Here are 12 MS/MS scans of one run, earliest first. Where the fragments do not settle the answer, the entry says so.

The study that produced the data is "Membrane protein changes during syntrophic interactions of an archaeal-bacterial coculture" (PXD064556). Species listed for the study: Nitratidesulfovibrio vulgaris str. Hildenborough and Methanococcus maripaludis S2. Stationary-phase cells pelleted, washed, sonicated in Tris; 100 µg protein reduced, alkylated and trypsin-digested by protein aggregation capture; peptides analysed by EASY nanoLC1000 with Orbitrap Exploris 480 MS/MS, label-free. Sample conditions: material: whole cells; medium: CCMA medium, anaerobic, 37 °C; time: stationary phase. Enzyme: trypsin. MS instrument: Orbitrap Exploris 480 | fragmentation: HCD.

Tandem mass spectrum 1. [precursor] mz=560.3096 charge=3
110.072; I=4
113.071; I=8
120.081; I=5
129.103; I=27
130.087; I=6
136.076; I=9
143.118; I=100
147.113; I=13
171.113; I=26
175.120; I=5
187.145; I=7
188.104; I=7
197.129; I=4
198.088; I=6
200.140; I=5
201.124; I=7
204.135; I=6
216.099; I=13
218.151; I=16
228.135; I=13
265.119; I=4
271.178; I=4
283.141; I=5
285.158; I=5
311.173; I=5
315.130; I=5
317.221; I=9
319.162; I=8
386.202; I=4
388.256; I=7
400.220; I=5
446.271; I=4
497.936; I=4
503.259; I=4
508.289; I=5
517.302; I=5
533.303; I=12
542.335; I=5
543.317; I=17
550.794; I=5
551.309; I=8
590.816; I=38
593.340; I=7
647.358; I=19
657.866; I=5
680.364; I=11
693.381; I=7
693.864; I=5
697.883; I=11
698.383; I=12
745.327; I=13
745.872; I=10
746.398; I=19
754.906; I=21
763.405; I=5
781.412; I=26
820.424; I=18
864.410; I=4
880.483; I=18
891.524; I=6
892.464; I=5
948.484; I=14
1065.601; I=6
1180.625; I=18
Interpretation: GLNTLN(+0.98)GKVTYEAVAK, 0.85; else GLNTIN(+0.98)GKVTYEAVAK, 0.10
The sequence fits with Ile and with Leu.
Annotation (top candidate): 129.103 -> y1-H2O, 130.087 -> y1-NH3, 136.076 -> Y immonium, 143.118 -> a2, 147.113 -> y1, 171.113 -> b2, 188.104 -> internal-NT-CO, 198.088 -> internal-NT-H2O, 200.140 -> y2-H2O, 201.124 -> y2-NH3, 216.099 -> internal-NT, 218.151 -> y2, 228.135 -> internal-LN, 265.119 -> internal-TY, 285.158 -> b3, 317.221 -> y3, 386.202 -> b4, 388.256 -> y4, 400.220 -> b8++, 517.302 -> y5, 533.303 -> y10++, 590.816 -> y11++, 647.358 -> y12++, 680.364 -> y6, 697.883 -> y13++, 698.383 -> y13++ 13C, 746.398 -> y14-NH3++, 754.906 -> y14++, 763.405 -> y7-H2O, 781.412 -> y7, 880.483 -> y8, 1065.601 -> y10, 1180.625 -> y11

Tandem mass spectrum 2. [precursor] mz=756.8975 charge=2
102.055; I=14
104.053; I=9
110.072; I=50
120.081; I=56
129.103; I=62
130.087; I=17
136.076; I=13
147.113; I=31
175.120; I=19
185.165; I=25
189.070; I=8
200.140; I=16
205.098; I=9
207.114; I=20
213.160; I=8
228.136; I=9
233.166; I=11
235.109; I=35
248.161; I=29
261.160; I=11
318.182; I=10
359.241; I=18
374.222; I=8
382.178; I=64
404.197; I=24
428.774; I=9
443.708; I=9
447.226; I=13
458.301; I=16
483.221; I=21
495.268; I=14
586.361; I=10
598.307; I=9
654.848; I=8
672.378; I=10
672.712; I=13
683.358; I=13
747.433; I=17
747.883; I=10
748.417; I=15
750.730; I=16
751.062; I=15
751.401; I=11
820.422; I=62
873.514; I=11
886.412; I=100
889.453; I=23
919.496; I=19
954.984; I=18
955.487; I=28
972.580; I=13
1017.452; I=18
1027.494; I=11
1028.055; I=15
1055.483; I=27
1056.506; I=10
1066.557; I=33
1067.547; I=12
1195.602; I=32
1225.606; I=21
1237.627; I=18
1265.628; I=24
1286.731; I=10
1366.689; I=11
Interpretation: FGIEFVPNEPITK, carrying a sodium ion in place of a proton (+21.982 Da) at an undetermined site, 0.90
Annotation: 102.055 -> E immonium, 120.081 -> F immonium, 129.103 -> y1-H2O, 130.087 -> y1-NH3, 147.113 -> y1, 205.098 -> b2, 248.161 -> y2, 318.182 -> b3, 447.226 -> b4, 458.301 -> y4, 598.307 -> y10++, 654.848 -> y11++, 683.358 -> y12++, 747.883 -> precursor-H2O++, 820.422 -> y7, 919.496 -> y8, 1027.494 -> a9, 1055.483 -> b9, 1066.557 -> y9, 1195.602 -> y10, 1237.627 -> a11, 1265.628 -> b11, 1366.689 -> b12

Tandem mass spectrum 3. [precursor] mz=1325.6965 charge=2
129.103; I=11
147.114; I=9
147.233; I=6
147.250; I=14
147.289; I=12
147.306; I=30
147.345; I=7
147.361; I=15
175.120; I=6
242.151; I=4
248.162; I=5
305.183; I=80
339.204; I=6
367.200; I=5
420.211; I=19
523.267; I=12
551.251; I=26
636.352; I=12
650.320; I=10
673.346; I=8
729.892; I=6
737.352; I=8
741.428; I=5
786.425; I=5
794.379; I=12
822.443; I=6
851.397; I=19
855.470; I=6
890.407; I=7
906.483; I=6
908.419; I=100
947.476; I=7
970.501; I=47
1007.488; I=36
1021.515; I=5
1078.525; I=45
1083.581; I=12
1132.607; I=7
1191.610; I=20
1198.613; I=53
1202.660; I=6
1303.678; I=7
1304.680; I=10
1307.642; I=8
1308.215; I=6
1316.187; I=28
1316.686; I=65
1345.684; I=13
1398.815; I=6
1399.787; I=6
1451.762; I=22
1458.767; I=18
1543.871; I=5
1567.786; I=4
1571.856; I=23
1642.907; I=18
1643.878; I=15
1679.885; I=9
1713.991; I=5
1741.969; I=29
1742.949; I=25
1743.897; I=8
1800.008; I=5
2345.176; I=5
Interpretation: AVALTRENDIDFLLAVGGGSVMDGTK at M+1, 0.99
Annotation: 129.103 -> y1-H2O, 147.114 -> y1, 242.151 -> b3, 248.162 -> y2, 305.183 -> y3, 420.211 -> y4, 551.251 -> y5, 650.320 -> y6, 729.892 -> b13++, 737.352 -> y7, 741.428 -> b7, 786.425 -> b14++, 794.379 -> y8, 851.397 -> y9, 855.470 -> b8, 890.407 -> y10-H2O, 908.419 -> y10, 970.501 -> b9, 1007.488 -> y11, 1078.525 -> y12, 1083.581 -> b10, 1191.610 -> y13, 1198.613 -> b11, 1304.680 -> y14, 1316.187 -> precursor-H2O++, 1316.686 -> precursor-NH3++, 1345.684 -> b12, 1451.762 -> y15, 1458.767 -> b13, 1571.856 -> b14, 1642.907 -> b15, 1679.885 -> y17, 1741.969 -> b16, 2345.176 -> b23

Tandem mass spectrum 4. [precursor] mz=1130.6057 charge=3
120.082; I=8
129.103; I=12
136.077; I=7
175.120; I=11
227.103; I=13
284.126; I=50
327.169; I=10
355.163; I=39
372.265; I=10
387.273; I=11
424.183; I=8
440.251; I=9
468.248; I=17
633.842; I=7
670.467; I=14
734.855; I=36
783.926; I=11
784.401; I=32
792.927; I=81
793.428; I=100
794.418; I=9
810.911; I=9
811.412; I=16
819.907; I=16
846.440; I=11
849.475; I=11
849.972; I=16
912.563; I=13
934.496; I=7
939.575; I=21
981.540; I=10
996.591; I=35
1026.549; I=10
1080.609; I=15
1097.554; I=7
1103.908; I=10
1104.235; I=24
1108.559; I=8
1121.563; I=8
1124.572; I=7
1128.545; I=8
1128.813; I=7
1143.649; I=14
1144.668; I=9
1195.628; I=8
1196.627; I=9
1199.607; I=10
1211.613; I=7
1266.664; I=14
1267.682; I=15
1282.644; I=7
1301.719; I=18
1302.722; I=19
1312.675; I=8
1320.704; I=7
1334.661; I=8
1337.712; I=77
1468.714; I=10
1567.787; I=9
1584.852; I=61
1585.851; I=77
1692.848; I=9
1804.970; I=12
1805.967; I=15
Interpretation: SLIGSTAHTLVDAAPEGALPGEGTFGPGDIAVLVR at M+1, 0.90
Annotation: 120.082 -> F immonium, 175.120 -> y1, 227.103 -> internal-PE, 284.126 -> internal-PEG, 355.163 -> internal-DAAP, 387.273 -> y3, 440.251 -> b5-H2O, 468.248 -> internal-PEGAL, 633.842 -> b13++, 670.467 -> y6, 783.926 -> y16-H2O++, 784.401 -> y16-NH3++, 792.927 -> y16++, 793.428 -> y16++ 13C, 810.911 -> b17++, 811.412 -> b17++ 13C, 846.440 -> b18++, 849.475 -> y17++, 849.972 -> y17++ 13C, 939.575 -> y9, 981.540 -> b10, 996.591 -> y10, 1026.549 -> y21++, 1080.609 -> b11, 1124.572 -> precursor-NH3+++, 1143.649 -> y11, 1195.628 -> b12, 1196.627 -> b12 13C, 1266.664 -> b13, 1301.719 -> y13, 1302.722 -> y13 13C, 1337.712 -> b14, 1584.852 -> y16, 1585.851 -> y33-H2O++, 1804.970 -> b19, 1805.967 -> b19 13C

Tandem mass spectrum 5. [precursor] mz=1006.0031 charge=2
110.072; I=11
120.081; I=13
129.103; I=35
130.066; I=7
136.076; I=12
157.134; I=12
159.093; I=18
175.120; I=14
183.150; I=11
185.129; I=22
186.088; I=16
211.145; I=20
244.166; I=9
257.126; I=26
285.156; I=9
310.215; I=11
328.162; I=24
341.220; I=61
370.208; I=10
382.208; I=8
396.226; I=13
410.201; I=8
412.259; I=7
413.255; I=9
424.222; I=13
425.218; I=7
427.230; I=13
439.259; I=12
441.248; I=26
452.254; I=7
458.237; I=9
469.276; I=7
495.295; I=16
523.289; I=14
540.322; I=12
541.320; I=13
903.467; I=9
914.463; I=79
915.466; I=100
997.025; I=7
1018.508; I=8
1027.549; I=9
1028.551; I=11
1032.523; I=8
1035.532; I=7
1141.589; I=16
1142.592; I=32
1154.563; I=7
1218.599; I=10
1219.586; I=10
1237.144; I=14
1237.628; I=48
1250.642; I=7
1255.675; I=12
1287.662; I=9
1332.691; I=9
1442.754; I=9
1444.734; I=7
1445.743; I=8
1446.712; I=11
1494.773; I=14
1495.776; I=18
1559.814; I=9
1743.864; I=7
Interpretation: WGGQSPFTNFTFDLAPPK at M+1, 0.85
Annotation: 120.081 -> F immonium, 129.103 -> y1-H2O, 159.093 -> W immonium, 244.166 -> y2, 341.220 -> y3, 412.259 -> y4, 1018.508 -> y9-NH3, 1250.642 -> y11, 1494.773 -> y13, 1495.776 -> y13 13C

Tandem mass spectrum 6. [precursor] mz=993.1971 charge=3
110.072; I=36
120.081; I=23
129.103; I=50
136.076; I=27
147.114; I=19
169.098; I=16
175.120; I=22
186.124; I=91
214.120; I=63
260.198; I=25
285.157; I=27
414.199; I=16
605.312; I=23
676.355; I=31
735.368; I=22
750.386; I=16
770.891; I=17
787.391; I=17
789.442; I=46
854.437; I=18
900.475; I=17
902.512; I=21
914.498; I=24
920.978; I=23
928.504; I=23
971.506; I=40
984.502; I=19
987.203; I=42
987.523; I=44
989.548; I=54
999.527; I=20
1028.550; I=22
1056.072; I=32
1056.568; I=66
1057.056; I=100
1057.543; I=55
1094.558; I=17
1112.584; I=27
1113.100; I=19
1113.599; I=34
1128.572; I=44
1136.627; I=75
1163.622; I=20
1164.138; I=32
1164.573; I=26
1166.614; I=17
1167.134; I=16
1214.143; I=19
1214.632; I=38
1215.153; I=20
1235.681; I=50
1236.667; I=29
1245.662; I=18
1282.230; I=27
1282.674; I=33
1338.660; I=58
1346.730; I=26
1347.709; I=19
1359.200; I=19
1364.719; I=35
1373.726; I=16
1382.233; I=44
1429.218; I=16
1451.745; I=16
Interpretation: NVAESLASRAEKENLEVFSILATEDLK at M+1, 0.99
Annotation: 120.081 -> F immonium, 129.103 -> y1-H2O, 147.114 -> y1, 186.124 -> a2, 214.120 -> b2, 260.198 -> y2, 285.157 -> b3, 414.199 -> b4, 605.312 -> y5, 676.355 -> y6, 750.386 -> b14++, 789.442 -> y7, 902.512 -> y8, 920.978 -> b17++, 928.504 -> b9, 987.203 -> precursor-NH3+++, 989.548 -> y9, 999.527 -> b10, 1094.558 -> b20++, 1128.572 -> b11, 1136.627 -> y10, 1235.681 -> y11, 1346.730 -> y24++, 1347.709 -> y12-NH3, 1359.200 -> b25++, 1364.719 -> y12, 1373.726 -> y25-NH3++, 1382.233 -> y25++

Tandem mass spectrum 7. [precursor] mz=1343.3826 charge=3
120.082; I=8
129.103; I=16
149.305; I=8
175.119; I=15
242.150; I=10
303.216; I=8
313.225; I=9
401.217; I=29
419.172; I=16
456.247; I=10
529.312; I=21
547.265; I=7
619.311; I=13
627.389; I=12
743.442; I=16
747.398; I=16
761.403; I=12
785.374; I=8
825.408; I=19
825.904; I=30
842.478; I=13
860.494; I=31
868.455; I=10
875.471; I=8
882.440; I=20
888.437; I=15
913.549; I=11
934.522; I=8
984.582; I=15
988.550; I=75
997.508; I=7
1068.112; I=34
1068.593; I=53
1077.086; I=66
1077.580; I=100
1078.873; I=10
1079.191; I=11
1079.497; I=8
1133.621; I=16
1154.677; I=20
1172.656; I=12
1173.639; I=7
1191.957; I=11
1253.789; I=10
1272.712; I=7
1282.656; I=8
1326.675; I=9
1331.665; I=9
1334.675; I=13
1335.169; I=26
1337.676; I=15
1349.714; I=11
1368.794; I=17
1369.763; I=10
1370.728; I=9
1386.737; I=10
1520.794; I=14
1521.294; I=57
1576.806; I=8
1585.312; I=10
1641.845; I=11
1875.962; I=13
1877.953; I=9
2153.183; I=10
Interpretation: IAGVDYKLQPMDFNGIIP(+15.99)GLQTGNVDVGIAGITIKPER at M+2, 0.70; else IAGVDYKLQPM(+15.99)DFN(+0.98)GIIPGLQTGNVDVGIAGITIKPER at M+1, 0.15
Annotation (top candidate): 120.082 -> F immonium, 175.119 -> y1, 242.150 -> b3, 401.217 -> y3, 456.247 -> b5, 529.312 -> y4, 619.311 -> b6, 627.389 -> y12++, 743.442 -> y6, 747.398 -> b7, 825.408 -> b15++, 825.904 -> b15++ 13C, 842.478 -> b8-H2O, 860.494 -> b8, 913.549 -> y8, 934.522 -> y18++, 984.582 -> y9, 988.550 -> b9, 1068.593 -> b10-NH3, 1154.677 -> y11, 1331.665 -> b12, 1368.794 -> y13, 1576.806 -> b31-H2O++, 1875.962 -> b17

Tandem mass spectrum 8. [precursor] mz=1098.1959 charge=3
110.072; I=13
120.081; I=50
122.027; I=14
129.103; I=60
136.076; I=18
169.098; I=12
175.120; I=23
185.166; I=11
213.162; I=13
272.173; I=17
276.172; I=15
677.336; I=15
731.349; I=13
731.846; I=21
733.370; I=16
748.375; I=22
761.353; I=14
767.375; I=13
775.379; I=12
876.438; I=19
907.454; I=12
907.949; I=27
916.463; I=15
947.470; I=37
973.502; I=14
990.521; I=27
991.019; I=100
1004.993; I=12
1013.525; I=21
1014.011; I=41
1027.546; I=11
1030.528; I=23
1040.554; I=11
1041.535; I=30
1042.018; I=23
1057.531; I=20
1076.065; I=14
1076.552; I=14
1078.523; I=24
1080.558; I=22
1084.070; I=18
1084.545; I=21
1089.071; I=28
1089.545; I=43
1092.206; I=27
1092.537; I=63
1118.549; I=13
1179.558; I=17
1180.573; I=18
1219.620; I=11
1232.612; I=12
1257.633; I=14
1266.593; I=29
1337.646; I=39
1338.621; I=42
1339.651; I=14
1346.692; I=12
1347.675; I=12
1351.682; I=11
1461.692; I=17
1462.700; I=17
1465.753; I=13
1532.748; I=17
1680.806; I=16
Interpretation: none found

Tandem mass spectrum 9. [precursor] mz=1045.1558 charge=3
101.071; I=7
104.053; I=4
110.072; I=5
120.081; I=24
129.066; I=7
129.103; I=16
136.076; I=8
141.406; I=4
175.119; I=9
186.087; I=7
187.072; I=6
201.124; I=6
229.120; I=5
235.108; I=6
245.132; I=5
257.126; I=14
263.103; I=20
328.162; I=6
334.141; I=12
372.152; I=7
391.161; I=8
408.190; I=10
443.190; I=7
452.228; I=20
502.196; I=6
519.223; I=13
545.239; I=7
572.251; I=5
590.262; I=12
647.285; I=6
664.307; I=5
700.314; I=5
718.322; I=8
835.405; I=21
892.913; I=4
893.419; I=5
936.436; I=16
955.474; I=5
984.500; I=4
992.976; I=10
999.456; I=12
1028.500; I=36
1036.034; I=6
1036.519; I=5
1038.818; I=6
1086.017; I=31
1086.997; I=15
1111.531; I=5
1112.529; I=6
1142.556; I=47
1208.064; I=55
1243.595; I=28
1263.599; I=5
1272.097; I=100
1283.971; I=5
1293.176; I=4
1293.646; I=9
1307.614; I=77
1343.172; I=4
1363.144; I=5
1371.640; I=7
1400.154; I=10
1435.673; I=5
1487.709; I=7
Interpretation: FDAGQAGAMLDALSDLAASRGDTYAPDYNR at M+1, 0.99
Annotation: 101.071 -> Q immonium, 104.053 -> M immonium, 120.081 -> F immonium, 129.066 -> internal-AG, 136.076 -> Y immonium, 175.119 -> y1, 186.087 -> internal-GQ, 187.072 -> internal-DA, 201.124 -> internal-LS, 229.120 -> internal-LD, 235.108 -> a2, 245.132 -> internal-ML, 257.126 -> internal-AGQ, 263.103 -> b2, 328.162 -> internal-AGQA, 334.141 -> b3, 372.152 -> internal-DAGQ, 391.161 -> b4, 452.228 -> y3, 502.196 -> b5-NH3, 519.223 -> b5, 572.251 -> b6-H2O, 590.262 -> b6, 647.285 -> b7, 664.307 -> y5, 700.314 -> b8-H2O, 718.322 -> b8, 835.405 -> y15++, 892.913 -> y16++, 893.419 -> y16++ 13C, 936.436 -> y17++, 992.976 -> y18++, 999.456 -> y8, 1028.500 -> y19++, 1038.818 -> precursor-H2O+++, 1086.017 -> y20++, 1142.556 -> y21++, 1208.064 -> y22++, 1243.595 -> y23++, 1263.599 -> y24-NH3++, 1272.097 -> y24++, 1307.614 -> y25++, 1363.144 -> y26-NH3++, 1371.640 -> y26++, 1400.154 -> y27++, 1435.673 -> y28++

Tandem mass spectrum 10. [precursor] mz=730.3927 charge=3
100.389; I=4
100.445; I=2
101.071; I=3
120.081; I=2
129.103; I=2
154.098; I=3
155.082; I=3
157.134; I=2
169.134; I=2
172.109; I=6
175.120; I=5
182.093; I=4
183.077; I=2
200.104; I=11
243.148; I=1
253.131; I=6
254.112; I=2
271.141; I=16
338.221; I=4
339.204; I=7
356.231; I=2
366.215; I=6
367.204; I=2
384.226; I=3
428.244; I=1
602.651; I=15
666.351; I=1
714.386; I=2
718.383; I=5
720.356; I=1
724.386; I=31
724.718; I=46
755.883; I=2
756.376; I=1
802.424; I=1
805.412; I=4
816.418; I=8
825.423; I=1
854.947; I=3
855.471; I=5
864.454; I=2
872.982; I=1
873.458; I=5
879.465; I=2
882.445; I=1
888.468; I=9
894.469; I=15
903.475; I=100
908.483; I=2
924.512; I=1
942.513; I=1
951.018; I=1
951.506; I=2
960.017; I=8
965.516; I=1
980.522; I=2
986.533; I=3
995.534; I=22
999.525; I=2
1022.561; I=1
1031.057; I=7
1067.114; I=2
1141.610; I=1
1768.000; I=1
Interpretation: no reliable match

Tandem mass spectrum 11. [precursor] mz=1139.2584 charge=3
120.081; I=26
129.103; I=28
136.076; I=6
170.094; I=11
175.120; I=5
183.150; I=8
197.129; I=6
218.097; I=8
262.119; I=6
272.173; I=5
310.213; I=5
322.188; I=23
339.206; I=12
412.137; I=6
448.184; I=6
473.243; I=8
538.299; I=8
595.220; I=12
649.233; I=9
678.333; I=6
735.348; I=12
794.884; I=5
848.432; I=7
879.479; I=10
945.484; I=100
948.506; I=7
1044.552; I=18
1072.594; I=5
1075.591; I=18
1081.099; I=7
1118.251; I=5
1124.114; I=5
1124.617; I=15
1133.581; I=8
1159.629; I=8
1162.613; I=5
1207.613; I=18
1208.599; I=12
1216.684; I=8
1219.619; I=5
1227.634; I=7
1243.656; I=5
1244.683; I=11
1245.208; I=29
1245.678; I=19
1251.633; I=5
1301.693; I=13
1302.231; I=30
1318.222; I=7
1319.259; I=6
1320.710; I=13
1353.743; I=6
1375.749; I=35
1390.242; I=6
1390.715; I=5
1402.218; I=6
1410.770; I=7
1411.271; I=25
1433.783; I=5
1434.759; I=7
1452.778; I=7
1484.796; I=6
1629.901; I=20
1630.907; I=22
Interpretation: ADFNM(+15.99)AFNGLASTLGMKPVLLYVPIGGPSDFR at M+1, 0.70; else ADFNM(+15.99)AFN(+0.98)GLASTLGMKPVLLYVPIGGPSDFR, 0.25
The 1 Da shift has two readings: isotope or deamidation.
Annotation (top candidate): 120.081 -> F immonium, 136.076 -> Y immonium, 175.120 -> y1, 197.129 -> internal-PV, 262.119 -> internal-FN, 310.213 -> internal-PVL, 322.188 -> y2, 448.184 -> b4, 473.243 -> y9++, 595.220 -> b5, 649.233 -> b6-NH3, 678.333 -> y6, 735.348 -> y7, 848.432 -> y8, 945.484 -> y9, 1044.552 -> y10, 1124.114 -> y21++, 1124.617 -> y21++ 13C, 1159.629 -> y22++, 1207.613 -> y11, 1244.683 -> y24++, 1301.693 -> y25++, 1320.710 -> y12, 1410.770 -> y27++, 1411.271 -> y27++ 13C, 1433.783 -> y13, 1629.901 -> y15, 1630.907 -> y15 13C

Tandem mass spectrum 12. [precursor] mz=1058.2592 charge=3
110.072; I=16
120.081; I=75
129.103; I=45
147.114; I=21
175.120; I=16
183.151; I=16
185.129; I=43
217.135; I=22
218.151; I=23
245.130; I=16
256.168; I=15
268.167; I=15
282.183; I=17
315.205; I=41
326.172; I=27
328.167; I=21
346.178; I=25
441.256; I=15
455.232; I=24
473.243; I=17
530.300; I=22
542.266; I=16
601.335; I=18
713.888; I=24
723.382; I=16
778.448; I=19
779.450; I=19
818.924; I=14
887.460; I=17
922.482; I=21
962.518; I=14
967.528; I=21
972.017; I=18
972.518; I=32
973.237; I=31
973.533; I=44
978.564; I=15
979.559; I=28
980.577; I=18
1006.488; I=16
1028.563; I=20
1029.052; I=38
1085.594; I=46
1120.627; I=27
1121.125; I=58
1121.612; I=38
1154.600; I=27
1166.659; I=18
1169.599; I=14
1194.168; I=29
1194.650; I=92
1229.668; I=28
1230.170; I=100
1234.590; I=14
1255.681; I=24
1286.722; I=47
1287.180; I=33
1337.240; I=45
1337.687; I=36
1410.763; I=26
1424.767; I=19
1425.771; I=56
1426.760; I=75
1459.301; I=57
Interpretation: IAAPFTLAFAILVAVQGHSHGN(+0.98)TVAEIQPAK, 0.30; else IAAPFTLAFAILVAVQ(+0.98)GHSHGNTVAEIQPAK, 0.25; else IAAPFTLAFAILVAVQGHSHGNTVAEIQ(+0.98)PAK, 0.25
Positional isomers that this scan does not fully resolve.
Annotation (top candidate): 110.072 -> H immonium, 120.081 -> F immonium, 129.103 -> y1-H2O, 147.114 -> y1, 185.129 -> b2, 217.135 -> internal-PF-CO, 218.151 -> y2, 245.130 -> internal-PF, 256.168 -> b3, 315.205 -> y3, 328.167 -> internal-PFT-H2O, 346.178 -> internal-PFT, 530.300 -> internal-PFTLA, 601.335 -> b6, 887.460 -> y17++, 972.518 -> y19++, 1029.052 -> y20++, 1085.594 -> y21++, 1121.125 -> y22++, 1194.650 -> y23++, 1230.170 -> y24++, 1286.722 -> y25++, 1337.240 -> y26++, 1410.763 -> y27++, 1459.301 -> y28++